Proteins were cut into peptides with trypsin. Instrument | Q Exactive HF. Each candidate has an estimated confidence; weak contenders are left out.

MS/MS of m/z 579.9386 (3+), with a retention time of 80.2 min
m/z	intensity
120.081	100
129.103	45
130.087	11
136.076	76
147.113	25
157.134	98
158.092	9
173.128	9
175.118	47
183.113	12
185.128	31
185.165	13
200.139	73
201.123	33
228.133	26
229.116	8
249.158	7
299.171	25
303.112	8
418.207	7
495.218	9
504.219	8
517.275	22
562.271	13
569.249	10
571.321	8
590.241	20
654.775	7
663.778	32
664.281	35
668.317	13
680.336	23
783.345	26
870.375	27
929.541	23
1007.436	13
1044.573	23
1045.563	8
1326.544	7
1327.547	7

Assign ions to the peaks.
175.118 y1
569.249 y4
668.317 y5
783.345 y6
870.375 y7
1007.436 y8
504.219 y8++
590.241 y10++
1326.544 y11
663.778 y11++
185.128 b2
299.171 b3
158.092 y1-NH3
495.218 y8-H2O++
654.775 y11-H2O++
157.134 a2
200.139 internal LN-CO
228.133 internal LN
120.081 imm. F
136.076 imm. Y
664.281 y11++ iso1
1327.547 y11 iso1

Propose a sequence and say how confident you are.
* ALNIFGDHSDVYAC(+57.02)R (firm)

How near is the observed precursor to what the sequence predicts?
A theoretical m/z of 579.9386 puts the error at 0.0 ppm.